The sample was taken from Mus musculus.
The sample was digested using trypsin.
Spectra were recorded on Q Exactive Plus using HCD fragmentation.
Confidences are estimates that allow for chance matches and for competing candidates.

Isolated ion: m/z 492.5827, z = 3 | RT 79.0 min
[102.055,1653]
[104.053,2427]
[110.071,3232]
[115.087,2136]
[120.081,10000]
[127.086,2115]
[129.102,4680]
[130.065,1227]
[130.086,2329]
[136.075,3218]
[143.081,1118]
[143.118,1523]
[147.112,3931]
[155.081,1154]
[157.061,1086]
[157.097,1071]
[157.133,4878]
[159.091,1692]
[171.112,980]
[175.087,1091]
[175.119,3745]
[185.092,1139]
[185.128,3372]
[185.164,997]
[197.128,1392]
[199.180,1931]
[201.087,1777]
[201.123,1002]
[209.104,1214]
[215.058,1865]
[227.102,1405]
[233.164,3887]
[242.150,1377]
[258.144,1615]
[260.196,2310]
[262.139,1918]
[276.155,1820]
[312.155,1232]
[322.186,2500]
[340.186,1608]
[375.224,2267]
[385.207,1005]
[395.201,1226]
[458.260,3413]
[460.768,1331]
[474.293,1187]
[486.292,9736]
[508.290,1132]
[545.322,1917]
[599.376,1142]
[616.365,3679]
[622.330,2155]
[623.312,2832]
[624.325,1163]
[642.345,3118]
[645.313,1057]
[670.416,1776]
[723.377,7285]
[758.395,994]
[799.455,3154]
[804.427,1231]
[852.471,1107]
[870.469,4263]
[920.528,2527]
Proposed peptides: {"AAQLC(+57.02)GAGMAAVVEK": "99%"}
Modifications: carbamidomethylation on C5
Formula: C61H106N18O20S2
Monoisotopic mass: 1474.7272 Da
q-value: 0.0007
Protein: Hexokinase-1 (Hk1, P17710)
Organism: Mus musculus
Measured neutral mass: 1474.726 Da
Residues whose order the peaks leave open: Q3-A7, G8-M9
Peak assignments:
102.055	immonium E
104.053	immonium M
115.087	a2
129.102	y1-H2O
130.086	y1-NH3
143.081	b2
147.112	y1
258.144	y2-H2O
276.155	y2
375.224	y3
474.293	y4
616.365	y6
804.427	y8